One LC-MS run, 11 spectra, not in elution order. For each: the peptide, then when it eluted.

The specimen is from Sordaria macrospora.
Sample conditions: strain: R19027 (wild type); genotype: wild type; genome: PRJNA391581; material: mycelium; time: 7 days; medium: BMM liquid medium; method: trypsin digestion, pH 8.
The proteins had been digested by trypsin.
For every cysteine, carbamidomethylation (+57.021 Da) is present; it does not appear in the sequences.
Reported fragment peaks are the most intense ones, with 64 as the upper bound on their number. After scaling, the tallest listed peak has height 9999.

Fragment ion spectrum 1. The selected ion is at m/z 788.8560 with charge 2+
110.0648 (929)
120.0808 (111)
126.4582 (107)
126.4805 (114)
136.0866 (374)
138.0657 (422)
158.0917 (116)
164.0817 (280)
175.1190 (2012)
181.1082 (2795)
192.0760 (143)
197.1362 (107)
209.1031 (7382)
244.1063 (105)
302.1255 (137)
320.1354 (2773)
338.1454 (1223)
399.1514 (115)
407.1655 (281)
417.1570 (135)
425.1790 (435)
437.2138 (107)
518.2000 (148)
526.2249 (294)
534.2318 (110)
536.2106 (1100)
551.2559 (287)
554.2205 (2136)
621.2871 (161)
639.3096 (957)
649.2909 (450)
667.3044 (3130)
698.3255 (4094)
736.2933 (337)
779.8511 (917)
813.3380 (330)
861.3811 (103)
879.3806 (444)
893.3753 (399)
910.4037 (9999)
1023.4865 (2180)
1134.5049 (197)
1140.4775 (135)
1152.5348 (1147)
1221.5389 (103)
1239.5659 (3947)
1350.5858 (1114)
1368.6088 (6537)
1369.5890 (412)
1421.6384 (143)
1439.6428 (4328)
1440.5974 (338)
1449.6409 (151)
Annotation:
910.4037,y7
209.1031,b2
1368.6088,y11
1439.6428,y12
698.3255,y5
1239.5659,y10
667.3044,b6
181.1082,a2
320.1354,b3-H2O
1023.4865,y8
554.2205,b5
175.1190,y1
338.1454,b3
1152.5348,y9
1350.5858,y11-H2O
536.2106,b5-H2O
639.3096,a6
779.8511,precursor-H2O 2+
649.2909,b6-H2O
879.3806,b8
425.1790,b4
893.3753,y7-NH3
736.2933,int PDFNFD
526.2249,a5
551.2559,y4
407.1655,b4-H2O
1421.6384,y12-H2O
158.0917,y1-NH3
120.0808,imm F
534.2318,y4-NH3
437.2138,y3
861.3811,b8-H2O
Best hit: HAESEIPDFNFDR (confident)
Elution time: 48.0 minutes

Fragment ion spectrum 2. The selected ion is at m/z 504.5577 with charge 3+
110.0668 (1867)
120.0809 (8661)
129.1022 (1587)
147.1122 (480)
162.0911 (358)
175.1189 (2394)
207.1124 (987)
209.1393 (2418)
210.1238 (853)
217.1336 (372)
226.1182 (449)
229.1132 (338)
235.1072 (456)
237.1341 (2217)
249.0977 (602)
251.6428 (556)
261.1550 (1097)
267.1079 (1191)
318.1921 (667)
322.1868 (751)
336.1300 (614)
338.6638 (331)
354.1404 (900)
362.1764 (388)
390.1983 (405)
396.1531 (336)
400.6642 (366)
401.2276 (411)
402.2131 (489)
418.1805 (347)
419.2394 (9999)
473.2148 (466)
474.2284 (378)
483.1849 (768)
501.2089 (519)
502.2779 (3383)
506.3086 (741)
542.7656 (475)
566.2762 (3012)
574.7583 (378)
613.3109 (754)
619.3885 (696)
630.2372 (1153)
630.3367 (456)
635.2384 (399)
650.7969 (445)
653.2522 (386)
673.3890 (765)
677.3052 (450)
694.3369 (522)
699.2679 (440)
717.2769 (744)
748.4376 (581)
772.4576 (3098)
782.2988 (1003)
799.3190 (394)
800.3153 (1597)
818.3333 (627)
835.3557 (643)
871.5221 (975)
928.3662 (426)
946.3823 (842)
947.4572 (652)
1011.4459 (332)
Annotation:
419.2394,y3
120.0809,imm F
502.2779,y4-CH4SO
566.2762,y4
175.1189,y1
800.3153,b7-H2O
267.1079,int EH
207.1124,a2
354.1404,int SEH
210.1238,y3 2+
946.3823,b8
483.1849,int SEHE
322.1868,y2
717.2769,b6
947.4572,y8-CH4SO
818.3333,b7
336.1300,int SEH-H2O
249.0977,int EH-H2O
694.3369,y5
501.2089,b4
402.2131,y3-NH3
473.2148,a4
235.1072,b2
630.3367,y5-CH4SO
677.3052,y5-NH3
699.2679,b6-H2O
928.3662,b8-H2O
401.2276,y3-H2O
574.7583,y9 2+
400.6642,b7-H2O 2+
396.1531,int EHE
1011.4459,y8
Best hit: FSEHESTQM[Oxidation]PFR (confident)
Elution time: 16.4 minutes

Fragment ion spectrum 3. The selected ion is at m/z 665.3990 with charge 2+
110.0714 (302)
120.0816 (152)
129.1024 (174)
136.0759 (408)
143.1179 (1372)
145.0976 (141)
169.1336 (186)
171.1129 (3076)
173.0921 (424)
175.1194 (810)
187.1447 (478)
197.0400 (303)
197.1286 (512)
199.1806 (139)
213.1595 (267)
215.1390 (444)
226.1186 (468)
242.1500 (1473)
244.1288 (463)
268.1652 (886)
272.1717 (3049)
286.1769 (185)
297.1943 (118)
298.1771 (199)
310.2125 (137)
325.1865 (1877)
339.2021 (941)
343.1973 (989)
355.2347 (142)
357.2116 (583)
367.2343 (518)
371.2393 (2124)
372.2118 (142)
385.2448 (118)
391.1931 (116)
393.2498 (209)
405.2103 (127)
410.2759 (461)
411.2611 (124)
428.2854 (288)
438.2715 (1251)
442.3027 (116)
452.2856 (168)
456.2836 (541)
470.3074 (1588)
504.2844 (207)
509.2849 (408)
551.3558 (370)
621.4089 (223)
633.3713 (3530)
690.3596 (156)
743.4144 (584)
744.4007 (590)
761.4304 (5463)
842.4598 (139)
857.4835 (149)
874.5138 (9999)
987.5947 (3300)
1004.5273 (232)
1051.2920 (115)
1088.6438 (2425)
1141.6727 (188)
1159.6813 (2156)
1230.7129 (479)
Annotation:
874.5138,y7
761.4304,y6
633.3713,y5
987.5947,y8
171.1129,b2
272.1717,y2
1088.6438,y9
1159.6813,y10
371.2393,y3
325.1865,b4-H2O
470.3074,y4
242.1500,b3
143.1179,a2
438.2715,b5-H2O
343.1973,b4
268.1652,int ATI-H2O
175.1194,y1
744.4007,y6-NH3
357.2116,int AATI
456.2836,b5
197.1286,int VP
1230.7129,y11
187.1447,int TI-CO
226.1186,int AAT-H2O
244.1288,int AAT
215.1390,int TI
173.0921,int AT
136.0759,imm Y
551.3558,b6-H2O
428.2854,a5
504.2844,int LQYV
1141.6727,y10-H2O
169.1336,int VP-CO
286.1769,int ATI
857.4835,y7-NH3
355.2347,int ILQ
145.0976,int AT-CO
405.2103,int LQY
Best hit: VAATILQYVVPR (confident)
Elution time: 72.3 minutes

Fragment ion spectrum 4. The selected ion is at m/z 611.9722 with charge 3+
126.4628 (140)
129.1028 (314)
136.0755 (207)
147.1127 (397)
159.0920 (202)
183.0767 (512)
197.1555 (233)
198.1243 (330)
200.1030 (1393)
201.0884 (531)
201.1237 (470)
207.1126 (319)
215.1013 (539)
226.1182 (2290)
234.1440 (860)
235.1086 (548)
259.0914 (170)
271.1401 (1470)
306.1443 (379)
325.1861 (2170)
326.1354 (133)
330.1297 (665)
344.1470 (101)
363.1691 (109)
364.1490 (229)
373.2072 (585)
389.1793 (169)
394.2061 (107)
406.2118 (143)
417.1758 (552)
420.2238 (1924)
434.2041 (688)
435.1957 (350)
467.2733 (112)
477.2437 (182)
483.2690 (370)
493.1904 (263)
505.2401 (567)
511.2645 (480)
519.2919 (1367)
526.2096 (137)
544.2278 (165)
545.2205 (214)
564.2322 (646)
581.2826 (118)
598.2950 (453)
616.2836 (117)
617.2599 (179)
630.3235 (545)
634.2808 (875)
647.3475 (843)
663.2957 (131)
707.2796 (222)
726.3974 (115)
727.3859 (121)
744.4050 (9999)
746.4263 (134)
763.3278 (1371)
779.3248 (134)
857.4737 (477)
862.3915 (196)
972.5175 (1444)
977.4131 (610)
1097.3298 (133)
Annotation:
744.4050,y6
226.1182,int PQ
325.1861,int PQV
420.2238,y3
271.1401,b3
972.5175,y8
200.1030,b2
763.3278,b7
519.2919,y4
634.2808,b6
234.1440,y2
647.3475,y5
434.2041,b4
330.1297,int AEE
977.4131,b9
505.2401,b5
417.1758,b4-NH3
235.1086,int AY
630.3235,y5-NH3
215.1013,int VD
201.0884,int AE
183.0767,b2-NH3
511.2645,int PQVW
857.4737,y7
598.2950,int PQVWS
147.1127,y1
306.1443,int AYA
198.1243,int PQ-CO
207.1126,int AY-CO
129.1028,y1-H2O
493.1904,int YAEE
364.1490,int YAE
136.0755,imm Y
159.0920,imm W
862.3915,b8
477.2437,a5
617.2599,b6-NH3
259.0914,int EE
326.1354,int EVD-H2O
727.3859,y6-NH3
726.3974,y6-H2O
363.1691,int QAY
344.1470,int EVD
Best hit: AQAYAEEVDIPQVWSK (confident)
Elution time: 64.6 minutes

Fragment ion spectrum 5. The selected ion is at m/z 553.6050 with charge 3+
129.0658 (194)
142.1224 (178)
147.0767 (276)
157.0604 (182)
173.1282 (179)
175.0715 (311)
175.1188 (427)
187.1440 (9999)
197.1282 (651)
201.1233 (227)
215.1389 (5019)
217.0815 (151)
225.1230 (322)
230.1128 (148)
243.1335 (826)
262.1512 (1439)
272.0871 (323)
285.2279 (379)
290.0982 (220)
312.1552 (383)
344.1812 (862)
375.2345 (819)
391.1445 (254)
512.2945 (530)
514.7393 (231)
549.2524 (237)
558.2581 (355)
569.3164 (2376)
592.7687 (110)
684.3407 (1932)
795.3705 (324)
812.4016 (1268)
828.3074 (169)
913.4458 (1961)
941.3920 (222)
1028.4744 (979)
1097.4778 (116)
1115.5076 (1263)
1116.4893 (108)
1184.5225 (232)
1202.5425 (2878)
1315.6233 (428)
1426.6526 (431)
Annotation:
187.1440,a2
215.1389,b2
1202.5425,y11
569.3164,y5
913.4458,y8
684.3407,y6
262.1512,y2
812.4016,y7
1115.5076,y10
1028.4744,y9
344.1812,b3
243.1335,int LE
375.2345,y3
197.1282,b2-H2O
512.2945,y4
1426.6526,y13-H2O
1315.6233,y12
175.1188,y1
558.2581,y10 2+
795.3705,y7-NH3
272.0871,int SSD-H2O
225.1230,int LE-H2O
175.0715,int SS
147.0767,int SS-CO
391.1445,int SSDT
549.2524,y10-H2O 2+
1184.5225,y11-H2O
514.7393,y9 2+
201.1233,int LS
290.0982,int SSD
157.0604,int SS-H2O
173.1282,int LS-CO
217.0815,int DT
230.1128,int TQ
592.7687,y11-H2O 2+
Best hit: TLELSSDTQDGHISR (confident)
Elution time: 24.9 minutes

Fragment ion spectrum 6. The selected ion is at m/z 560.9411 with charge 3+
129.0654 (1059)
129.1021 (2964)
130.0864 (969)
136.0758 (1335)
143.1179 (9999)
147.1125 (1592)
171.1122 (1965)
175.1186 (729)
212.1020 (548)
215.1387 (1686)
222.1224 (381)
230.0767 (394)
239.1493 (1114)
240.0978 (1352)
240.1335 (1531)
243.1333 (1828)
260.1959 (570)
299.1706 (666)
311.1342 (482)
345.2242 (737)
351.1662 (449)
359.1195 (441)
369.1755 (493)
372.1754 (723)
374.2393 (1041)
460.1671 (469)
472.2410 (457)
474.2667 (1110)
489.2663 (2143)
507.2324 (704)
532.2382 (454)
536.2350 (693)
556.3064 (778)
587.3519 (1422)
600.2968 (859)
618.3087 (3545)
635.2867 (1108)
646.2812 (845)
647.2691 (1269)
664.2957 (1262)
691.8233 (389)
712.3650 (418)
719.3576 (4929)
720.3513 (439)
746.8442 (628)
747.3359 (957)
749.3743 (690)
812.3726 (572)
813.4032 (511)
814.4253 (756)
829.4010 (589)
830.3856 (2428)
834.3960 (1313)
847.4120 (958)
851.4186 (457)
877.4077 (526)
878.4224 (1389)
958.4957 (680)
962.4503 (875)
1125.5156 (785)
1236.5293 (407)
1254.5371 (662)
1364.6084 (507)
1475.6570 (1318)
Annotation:
143.1179,a2
719.3576,y6
618.3087,y5
129.1021,y1-H2O
830.3856,y7-NH3
489.2663,y4
171.1122,b2
147.1125,y1
136.0758,imm Y
834.3960,b7
374.2393,y3
130.0864,y1-NH3
847.4120,y7
747.3359,y12-NH3 2+
962.4503,b8
600.2968,y5-H2O
556.3064,b5
536.2350,int KEYD
299.1706,b3
1254.5371,y10
746.8442,y12-H2O 2+
829.4010,y7-H2O
260.1959,y2
460.1671,int TEDN
472.2410,y4-NH3
359.1195,int EDN
1236.5293,y10-H2O
230.0767,int DN
691.8233,y11 2+
Best hit: GLQKEYDQTEDNIK (confident)
Elution time: 16.4 minutes

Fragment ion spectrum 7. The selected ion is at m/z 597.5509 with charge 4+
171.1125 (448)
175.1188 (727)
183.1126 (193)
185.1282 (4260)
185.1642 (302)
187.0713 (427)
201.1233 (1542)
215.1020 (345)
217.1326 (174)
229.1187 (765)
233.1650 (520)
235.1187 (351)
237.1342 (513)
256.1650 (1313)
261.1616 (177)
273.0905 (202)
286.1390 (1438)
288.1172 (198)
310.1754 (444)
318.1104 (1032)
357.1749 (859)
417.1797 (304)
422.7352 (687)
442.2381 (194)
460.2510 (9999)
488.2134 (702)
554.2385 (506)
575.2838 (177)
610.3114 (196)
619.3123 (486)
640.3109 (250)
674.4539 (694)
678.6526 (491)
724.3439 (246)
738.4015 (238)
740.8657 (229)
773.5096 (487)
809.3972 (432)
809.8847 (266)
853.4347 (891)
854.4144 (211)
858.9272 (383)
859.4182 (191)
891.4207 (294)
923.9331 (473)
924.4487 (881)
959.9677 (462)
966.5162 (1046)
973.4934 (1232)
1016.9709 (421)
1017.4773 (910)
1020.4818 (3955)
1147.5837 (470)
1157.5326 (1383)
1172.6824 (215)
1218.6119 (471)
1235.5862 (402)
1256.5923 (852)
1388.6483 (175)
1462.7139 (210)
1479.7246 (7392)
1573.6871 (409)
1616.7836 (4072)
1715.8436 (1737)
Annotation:
460.2510,y4
1479.7246,y12
185.1282,b2
1616.7836,y13
1715.8436,y14
286.1390,int AVD
256.1650,b3
973.4934,y8
318.1104,int DAM
1017.4773,y17 2+ iso1
357.1749,int AAVD
175.1188,y1
422.7352,y7 2+
237.1342,int VH
923.9331,y15 2+
171.1125,int AV
187.0713,int DA
1016.9709,y17 2+
1235.5862,y10
235.1187,int HP
215.1020,int VD
417.1797,int VDAM
1462.7139,y12-NH3
442.2381,y4-H2O
575.2838,y5
Best hit: LAAVDAMVHPFFDELRDPSTR (confident)
Elution time: 74.4 minutes

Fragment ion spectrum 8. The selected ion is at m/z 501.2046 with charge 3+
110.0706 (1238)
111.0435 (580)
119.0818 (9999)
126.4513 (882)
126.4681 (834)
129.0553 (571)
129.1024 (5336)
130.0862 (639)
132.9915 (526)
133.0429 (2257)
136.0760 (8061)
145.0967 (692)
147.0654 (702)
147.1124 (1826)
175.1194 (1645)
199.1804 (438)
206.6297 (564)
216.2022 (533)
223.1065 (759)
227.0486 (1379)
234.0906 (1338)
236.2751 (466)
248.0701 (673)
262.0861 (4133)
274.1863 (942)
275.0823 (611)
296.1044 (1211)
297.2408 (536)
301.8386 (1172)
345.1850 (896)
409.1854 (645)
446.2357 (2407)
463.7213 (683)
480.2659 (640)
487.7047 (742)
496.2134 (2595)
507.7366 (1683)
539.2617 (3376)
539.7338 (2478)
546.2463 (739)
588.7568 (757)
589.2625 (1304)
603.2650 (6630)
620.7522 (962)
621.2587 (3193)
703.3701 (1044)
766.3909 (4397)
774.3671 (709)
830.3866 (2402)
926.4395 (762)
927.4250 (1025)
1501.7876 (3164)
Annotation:
136.0760,imm Y
603.2650,y5
766.3909,y8-CH4SO
262.0861,b2
830.3866,y8
133.0429,imm C(cam)
175.1194,y1
234.0906,a2
110.0706,imm H
620.7522,y11 2+
345.1850,y3-CH4SO
546.2463,y4
409.1854,y3
275.0823,int CGG
Best hit: TCYSCGGIGHM[Oxidation]SR (confident)
Elution time: 7.7 minutes

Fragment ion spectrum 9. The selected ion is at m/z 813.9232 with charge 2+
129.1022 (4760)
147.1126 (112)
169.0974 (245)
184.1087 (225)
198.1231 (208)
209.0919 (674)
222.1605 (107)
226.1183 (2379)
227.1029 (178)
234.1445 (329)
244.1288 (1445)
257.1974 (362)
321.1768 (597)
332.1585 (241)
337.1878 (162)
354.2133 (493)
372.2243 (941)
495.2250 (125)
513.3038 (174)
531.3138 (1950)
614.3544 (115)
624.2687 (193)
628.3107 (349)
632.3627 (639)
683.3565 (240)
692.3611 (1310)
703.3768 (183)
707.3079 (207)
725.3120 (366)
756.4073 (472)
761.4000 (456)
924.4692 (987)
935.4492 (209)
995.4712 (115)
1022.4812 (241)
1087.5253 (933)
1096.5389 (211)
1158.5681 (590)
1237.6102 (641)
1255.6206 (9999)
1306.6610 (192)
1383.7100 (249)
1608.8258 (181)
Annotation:
1255.6206,y11
129.1022,y1-H2O
226.1183,b2-H2O
531.3138,y5
244.1288,b2
692.3611,y12 2+
924.4692,y8
372.2243,b3
1087.5253,y9
1237.6102,y11-H2O
632.3627,y6
321.1768,y3
1158.5681,y10
354.2133,b3-H2O
756.4073,y13 2+
761.4000,y7
725.3120,int PAYYET
257.1974,int KK
628.3107,y11 2+
234.1445,y2
1383.7100,y12
169.0974,int PA
332.1585,int PAY
683.3565,y12-H2O 2+
1096.5389,b9
624.2687,int PAYYE
1306.6610,b11
703.3768,b6
227.1029,b2-NH3
513.3038,y5-H2O
495.2250,int PAYY
614.3544,y6-H2O
147.1126,y1
Best hit: DKKPAYYETPLSSK (confident)
Elution time: 20.1 minutes

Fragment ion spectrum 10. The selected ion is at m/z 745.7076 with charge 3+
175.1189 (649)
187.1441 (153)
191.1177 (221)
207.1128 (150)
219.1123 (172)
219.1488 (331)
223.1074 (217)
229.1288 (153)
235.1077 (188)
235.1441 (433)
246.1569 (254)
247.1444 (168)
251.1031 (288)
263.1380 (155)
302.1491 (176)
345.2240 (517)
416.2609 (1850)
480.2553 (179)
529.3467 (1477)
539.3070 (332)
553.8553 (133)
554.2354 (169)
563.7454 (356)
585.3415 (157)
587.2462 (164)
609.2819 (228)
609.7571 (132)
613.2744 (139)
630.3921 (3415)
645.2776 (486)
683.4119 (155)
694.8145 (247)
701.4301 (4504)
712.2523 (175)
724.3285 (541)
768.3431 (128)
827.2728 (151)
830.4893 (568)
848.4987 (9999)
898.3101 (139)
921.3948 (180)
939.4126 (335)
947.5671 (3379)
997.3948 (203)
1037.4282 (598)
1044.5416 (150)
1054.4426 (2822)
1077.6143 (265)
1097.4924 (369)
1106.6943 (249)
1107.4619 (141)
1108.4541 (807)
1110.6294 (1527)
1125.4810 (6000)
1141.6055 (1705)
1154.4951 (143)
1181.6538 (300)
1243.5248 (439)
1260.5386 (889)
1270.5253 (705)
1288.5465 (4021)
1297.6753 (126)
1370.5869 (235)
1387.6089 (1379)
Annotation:
848.4987,y8
1125.4810,b10
701.4301,y7
1288.5465,b11
630.3921,y6
947.5671,y9
1054.4426,b9
416.2609,y4
1110.6294,y10
529.3467,y5
1387.6089,b12
1108.4541,b10-NH3
1270.5253,b11-H2O
175.1189,y1
830.4893,y8-H2O
724.3285,b6
345.2240,y3
235.1441,int YV-CO
1097.4924,a10
939.4126,b8
219.1488,int VF-CO
246.1569,y2
1370.5869,b12-NH3
191.1177,int FA-CO
235.1077,int AY
480.2553,b4
219.1123,int FA
554.2354,b10-H2O 2+
247.1444,int VF
263.1380,int YV
229.1288,y2-NH3
207.1128,int AY-CO
1107.4619,b10-H2O
Best hit: KVDHEDSQDAYVFATIAVAR (confident)
Elution time: 54.4 minutes

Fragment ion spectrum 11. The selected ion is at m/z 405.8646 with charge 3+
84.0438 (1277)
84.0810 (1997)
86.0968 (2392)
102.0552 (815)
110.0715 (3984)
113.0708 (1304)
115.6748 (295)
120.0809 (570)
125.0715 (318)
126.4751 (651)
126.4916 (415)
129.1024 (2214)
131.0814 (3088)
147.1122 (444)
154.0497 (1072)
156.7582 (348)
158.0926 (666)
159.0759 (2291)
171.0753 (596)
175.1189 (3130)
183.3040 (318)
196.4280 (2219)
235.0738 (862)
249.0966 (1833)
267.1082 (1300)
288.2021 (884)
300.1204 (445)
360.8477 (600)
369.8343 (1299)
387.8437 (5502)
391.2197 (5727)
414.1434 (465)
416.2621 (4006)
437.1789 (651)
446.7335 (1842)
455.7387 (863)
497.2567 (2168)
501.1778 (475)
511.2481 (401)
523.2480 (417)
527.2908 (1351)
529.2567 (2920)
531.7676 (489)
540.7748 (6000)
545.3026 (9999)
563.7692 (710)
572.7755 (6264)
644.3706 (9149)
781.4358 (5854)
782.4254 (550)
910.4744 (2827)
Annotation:
545.3026,y4
644.3706,y5
572.7755,y9 2+
540.7748,y9-CH4SO 2+
781.4358,y6
391.2197,y6 2+
416.2621,y3
110.0715,imm H
175.1189,y1
131.0814,a2
529.2567,y8 2+
910.4744,y7
86.0968,imm L/I
159.0759,b2
497.2567,y8-CH4SO 2+
446.7335,y7-H2O 2+
249.0966,int EH-H2O
527.2908,y4-H2O
267.1082,int EH
84.0438,imm E-H2O
288.2021,y2
455.7387,y7 2+
235.0738,int SM[Oxidation]
102.0552,imm E
563.7692,y9-H2O 2+
158.0926,y1-NH3
501.1778,int SM[Oxidation]EH
414.1434,int M[Oxidation]EH
Best hit: ASM[Oxidation]EHVEQIR (confident)
Elution time: 11.3 minutes